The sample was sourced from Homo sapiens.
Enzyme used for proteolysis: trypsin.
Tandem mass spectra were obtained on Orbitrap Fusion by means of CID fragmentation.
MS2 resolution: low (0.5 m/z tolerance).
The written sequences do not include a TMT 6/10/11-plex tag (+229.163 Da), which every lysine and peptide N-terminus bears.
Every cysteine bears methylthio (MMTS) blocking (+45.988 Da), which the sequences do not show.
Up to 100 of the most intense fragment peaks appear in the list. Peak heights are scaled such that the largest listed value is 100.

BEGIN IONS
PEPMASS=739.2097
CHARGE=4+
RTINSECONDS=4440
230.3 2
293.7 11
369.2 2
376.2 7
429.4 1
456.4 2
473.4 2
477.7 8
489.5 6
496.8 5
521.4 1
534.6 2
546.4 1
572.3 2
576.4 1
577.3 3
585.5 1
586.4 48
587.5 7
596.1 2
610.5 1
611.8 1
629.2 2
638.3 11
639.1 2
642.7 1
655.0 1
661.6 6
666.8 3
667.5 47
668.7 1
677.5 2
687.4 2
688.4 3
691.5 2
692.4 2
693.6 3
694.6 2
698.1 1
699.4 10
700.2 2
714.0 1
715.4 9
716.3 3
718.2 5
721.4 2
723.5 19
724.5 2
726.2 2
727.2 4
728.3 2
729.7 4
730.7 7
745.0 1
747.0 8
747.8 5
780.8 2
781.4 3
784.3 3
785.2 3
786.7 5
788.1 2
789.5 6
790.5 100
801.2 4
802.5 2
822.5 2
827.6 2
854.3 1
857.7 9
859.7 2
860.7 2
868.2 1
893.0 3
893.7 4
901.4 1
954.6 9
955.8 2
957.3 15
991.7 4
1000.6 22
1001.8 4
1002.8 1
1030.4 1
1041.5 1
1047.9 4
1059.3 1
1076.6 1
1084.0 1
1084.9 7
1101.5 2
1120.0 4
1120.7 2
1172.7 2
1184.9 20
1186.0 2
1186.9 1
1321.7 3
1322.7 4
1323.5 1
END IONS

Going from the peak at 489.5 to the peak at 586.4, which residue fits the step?
Gap of 96.9 observed, consistent with residue mass 97.1 for proline (P).

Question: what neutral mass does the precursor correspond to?
A neutral mass of 2952.810 Da follows from (m/z − 1.00728) × 4.

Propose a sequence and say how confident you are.
KVSEIKDILAQSPAAEPLK
Certainty: 0.99

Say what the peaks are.
b16+++ 790.5, y3 586.4, b12+++ 667.5, b12++ 1000.6, b16++ 1184.9, b14+++ 723.5, b11++ 957.3, y3++ 293.7, y6 or b9++ 857.7, y7 954.6, y4 715.4, y1 376.2, b14++ 1084.9, y2 489.5, y5 786.7, b8++ 801.2, y4 iso1 716.3, b10++ 893.0, y11++ 677.5, y7 iso1 955.8